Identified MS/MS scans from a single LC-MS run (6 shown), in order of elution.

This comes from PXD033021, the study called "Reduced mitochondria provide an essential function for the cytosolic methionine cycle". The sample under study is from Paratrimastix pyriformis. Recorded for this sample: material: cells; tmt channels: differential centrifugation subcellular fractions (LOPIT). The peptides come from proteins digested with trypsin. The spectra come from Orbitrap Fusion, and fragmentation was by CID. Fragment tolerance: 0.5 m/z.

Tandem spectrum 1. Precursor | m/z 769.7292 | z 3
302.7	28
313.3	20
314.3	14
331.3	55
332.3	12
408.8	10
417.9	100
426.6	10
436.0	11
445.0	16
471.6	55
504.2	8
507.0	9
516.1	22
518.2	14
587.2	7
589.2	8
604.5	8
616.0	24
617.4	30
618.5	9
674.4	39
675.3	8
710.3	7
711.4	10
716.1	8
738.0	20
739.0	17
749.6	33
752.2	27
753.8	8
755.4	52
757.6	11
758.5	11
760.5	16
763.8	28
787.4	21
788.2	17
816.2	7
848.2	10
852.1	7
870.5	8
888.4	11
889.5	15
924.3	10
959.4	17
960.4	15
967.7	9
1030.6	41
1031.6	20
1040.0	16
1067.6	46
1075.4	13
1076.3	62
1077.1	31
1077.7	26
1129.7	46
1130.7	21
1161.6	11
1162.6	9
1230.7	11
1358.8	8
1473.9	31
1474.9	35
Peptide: (tmt)-GSSGVGLTAAVTQDTETGDRR
How sure: 99%
Calculated monoisotopic mass: 2306.1665 Da
Explained intensity: 51%
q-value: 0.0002
Neutral mass: 2306.166 Da
Peaks accounted for:
| m/z | ion |
|---|---|
| 331.3 | y2 |
| 604.5 | y5 |
| 302.7 | y5^2 |
| 417.9 | y7^2 |
| 426.6 | y11^3 |
| 710.3 | y13^2 |
| 924.3 | y18^2 |
| 967.7 | y19^2 |
| 518.2 | b4 |
| 617.4 | b5 |
| 674.4 | b6 |
| 1030.6 | b10 |
| 516.1 | b10^2 |
| 1129.7 | b11 |
| 1230.7 | b12 |
| 616.0 | b12^2 |
| 1358.8 | b13 |
| 1473.9 | b14 |
| 313.3 | y2-H2O |
| 587.2 | y5-NH3 |
| 1161.6 | y10-NH3 |
| 870.5 | b8-H2O |
| 507.0 | b10-H2O^2 |
| 763.8 | parent-H2O^3 |
| 618.5 | b5 isotope |
| 675.3 | b6 isotope |
| 1031.6 | b10 isotope |
| 1130.7 | b11 isotope |
| 1162.6 | y10-NH3 isotope |
| 1474.9 | b14 isotope |

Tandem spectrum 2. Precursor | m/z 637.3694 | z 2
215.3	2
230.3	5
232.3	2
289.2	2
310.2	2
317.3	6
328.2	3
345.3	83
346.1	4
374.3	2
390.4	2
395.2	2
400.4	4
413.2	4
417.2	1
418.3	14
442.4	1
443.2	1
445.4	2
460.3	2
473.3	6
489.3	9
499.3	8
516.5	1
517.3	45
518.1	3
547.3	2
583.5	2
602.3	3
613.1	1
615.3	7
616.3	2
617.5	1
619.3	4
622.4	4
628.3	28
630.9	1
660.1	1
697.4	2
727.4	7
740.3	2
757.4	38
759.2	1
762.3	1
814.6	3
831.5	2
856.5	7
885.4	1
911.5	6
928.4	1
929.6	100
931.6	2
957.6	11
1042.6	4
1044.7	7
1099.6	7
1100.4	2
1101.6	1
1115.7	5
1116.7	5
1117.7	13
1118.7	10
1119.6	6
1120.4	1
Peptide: (tmt)-STVPLSDLGR
How sure: 99%
Calculated monoisotopic mass: 1272.7241 Da
Explained intensity: 74%
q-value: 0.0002
Neutral mass: 1272.724 Da
Peaks accounted for:
| m/z | ion |
|---|---|
| 345.3 | y3 |
| 757.4 | y7 |
| 856.5 | y8 |
| 957.6 | y9 |
| 317.3 | b1 |
| 418.3 | b2 |
| 517.3 | b3 |
| 727.4 | b5 |
| 814.6 | b6 |
| 929.6 | b7 |
| 1042.6 | b8 |
| 1099.6 | b9 |
| 328.2 | y3-NH3 |
| 740.3 | y7-NH3 |
| 400.4 | b2-H2O |
| 499.3 | b3-H2O |
| 911.5 | b7-H2O |
| 390.4 | a2 |
| 489.3 | a3 |
| 628.3 | parent-H2O^2 |

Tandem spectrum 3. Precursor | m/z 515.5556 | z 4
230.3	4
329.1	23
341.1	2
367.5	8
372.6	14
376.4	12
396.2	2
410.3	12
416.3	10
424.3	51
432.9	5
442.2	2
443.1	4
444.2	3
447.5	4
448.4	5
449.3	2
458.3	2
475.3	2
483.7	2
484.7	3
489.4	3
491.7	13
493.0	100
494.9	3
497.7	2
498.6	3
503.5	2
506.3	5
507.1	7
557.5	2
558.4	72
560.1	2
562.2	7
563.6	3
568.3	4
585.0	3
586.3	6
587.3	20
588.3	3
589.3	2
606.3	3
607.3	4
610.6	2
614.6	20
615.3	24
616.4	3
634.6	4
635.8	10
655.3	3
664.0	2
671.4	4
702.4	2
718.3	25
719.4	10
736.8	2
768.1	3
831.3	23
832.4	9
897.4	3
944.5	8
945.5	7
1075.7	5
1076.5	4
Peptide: (tmt)-DLEMLLMHNK(tmt)K(tmt)
How sure: 99%
Calculated monoisotopic mass: 2058.1938 Da
Explained intensity: 71%
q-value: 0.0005
Neutral mass: 2058.193 Da
Peaks accounted for:
| m/z | ion |
|---|---|
| 376.4 | y1 |
| 367.5 | y2^2 |
| 424.3 | y3^2 |
| 493.0 | y4^2 |
| 558.4 | y5^2 |
| 372.6 | y5^3 |
| 615.3 | y6^2 |
| 410.3 | y6^3 |
| 671.4 | y7^2 |
| 736.8 | y8^2 |
| 491.7 | y8^3 |
| 458.3 | b2 |
| 587.3 | b3 |
| 718.3 | b4 |
| 831.3 | b5 |
| 416.3 | b5^2 |
| 944.5 | b6 |
| 1075.7 | b7 |
| 664.0 | b9^2 |
| 588.3 | b3 isotope |
| 719.4 | b4 isotope |
| 832.4 | b5 isotope |
| 1076.5 | b7 isotope |

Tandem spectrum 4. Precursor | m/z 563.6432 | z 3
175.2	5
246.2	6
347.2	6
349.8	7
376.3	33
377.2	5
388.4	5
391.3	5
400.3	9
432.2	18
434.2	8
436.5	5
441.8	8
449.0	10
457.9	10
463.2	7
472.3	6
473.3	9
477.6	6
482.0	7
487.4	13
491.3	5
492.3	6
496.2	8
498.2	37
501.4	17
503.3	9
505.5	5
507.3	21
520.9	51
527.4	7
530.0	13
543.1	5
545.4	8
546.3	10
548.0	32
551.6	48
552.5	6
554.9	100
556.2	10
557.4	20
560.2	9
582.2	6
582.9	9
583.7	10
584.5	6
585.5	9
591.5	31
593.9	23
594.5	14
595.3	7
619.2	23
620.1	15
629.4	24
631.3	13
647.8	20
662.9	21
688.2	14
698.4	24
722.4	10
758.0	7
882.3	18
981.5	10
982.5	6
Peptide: (tmt)-IELLTDSGAGAWAR
How sure: 90%
Calculated monoisotopic mass: 1687.9096 Da
Explained intensity: 33%
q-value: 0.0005
Neutral mass: 1687.908 Da
Peaks accounted for:
| m/z | ion |
|---|---|
| 175.2 | y1 |
| 246.2 | y2 |
| 432.2 | y3 |
| 503.3 | y4 |
| 560.2 | y5 |
| 631.3 | y6 |
| 688.2 | y7 |
| 388.4 | y8^2 |
| 496.2 | y10^2 |
| 472.3 | b2 |
| 585.5 | b3 |
| 698.4 | b4 |
| 501.4 | b7^2 |
| 530.0 | b8^2 |
| 593.9 | b10^2 |
| 629.4 | b11^2 |
| 722.4 | b12^2 |
| 758.0 | b13^2 |
| 487.4 | y10-H2O^2 |
| 492.3 | b7-H2O^2 |
| 520.9 | b8-H2O^2 |
| 557.4 | a3 |

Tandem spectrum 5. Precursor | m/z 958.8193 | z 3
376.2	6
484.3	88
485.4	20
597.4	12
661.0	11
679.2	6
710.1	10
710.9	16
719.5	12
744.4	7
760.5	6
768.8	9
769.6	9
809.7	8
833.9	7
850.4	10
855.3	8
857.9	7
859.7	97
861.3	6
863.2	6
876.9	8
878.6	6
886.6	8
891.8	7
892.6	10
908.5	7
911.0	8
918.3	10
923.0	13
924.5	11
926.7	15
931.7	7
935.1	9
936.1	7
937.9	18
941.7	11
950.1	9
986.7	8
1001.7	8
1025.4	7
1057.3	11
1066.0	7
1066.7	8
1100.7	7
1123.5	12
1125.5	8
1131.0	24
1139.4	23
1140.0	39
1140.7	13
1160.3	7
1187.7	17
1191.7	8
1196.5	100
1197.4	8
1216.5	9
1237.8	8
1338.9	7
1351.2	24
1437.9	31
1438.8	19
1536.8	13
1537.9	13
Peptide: (tmt)-SLQYEC(cam)INTVVM(ox)GC(cam)TEFLPLVR
How sure: 90%
Calculated monoisotopic mass: 2873.4328 Da
Explained intensity: 40%
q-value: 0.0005
Neutral mass: 2873.436 Da
Peaks accounted for:
| m/z | ion |
|---|---|
| 484.3 | y4 |
| 597.4 | y5 |
| 744.4 | y6 |
| 1191.7 | y10 |
| 719.5 | y12^2 |
| 876.9 | y15^2 |
| 850.4 | b5 |
| 1123.5 | b7 |
| 1237.8 | b8 |
| 1001.7 | b15^2 |
| 1066.0 | b16^2 |
| 1139.4 | b17^2 |
| 1196.5 | b18^2 |
| 1057.3 | b16-H2O^2 |
| 768.8 | y13^2 or b11^2 |
| 1437.9 | y12 or b10 |
| 1536.8 | y13 or b11 |
| 485.4 | y4 isotope |

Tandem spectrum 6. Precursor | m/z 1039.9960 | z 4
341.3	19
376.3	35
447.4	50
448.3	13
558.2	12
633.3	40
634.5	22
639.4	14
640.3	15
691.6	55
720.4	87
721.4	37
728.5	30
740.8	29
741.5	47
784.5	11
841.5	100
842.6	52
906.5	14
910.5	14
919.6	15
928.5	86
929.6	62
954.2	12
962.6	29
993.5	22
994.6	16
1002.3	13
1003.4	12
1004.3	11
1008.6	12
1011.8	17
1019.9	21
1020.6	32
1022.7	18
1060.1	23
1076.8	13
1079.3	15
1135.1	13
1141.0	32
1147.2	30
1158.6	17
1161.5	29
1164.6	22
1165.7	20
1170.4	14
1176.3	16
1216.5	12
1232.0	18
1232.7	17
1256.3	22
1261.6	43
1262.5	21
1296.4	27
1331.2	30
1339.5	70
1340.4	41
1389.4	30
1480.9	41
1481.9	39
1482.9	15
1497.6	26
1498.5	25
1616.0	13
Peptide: (tmt)-C(cam)PAGLLSPQDLVSC(cam)DYLDSGC(cam)NGGNLGNSWSWAK(tmt)
How sure: 90%
Calculated monoisotopic mass: 4155.9494 Da
Explained intensity: 59%
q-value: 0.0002
Neutral mass: 4155.955 Da
Peaks accounted for:
| m/z | ion |
|---|---|
| 376.3 | y1 |
| 447.4 | y2 |
| 633.3 | y3 |
| 720.4 | y4 |
| 906.5 | y5 |
| 993.5 | y6 |
| 1164.6 | y8 |
| 639.4 | y9^2 |
| 962.6 | y16^2 |
| 1019.9 | y17^2 |
| 1076.8 | y18^2 |
| 1339.5 | y22^2 |
| 558.2 | b3 |
| 728.5 | b5 |
| 841.5 | b6 |
| 928.5 | b7 |
| 691.6 | b11^2 |
| 1480.9 | b12 |
| 1060.1 | b17^2 |
| 1161.5 | b19^2 |
| 1497.6 | b26^2 |
| 910.5 | b7-H2O |
| 448.3 | y2 isotope |
| 721.4 | y4 isotope |
| 842.6 | b6 isotope |
| 929.6 | b7 isotope |
| 994.6 | y6 isotope |
| 1165.7 | y8 isotope |
| 1481.9 | b12 isotope |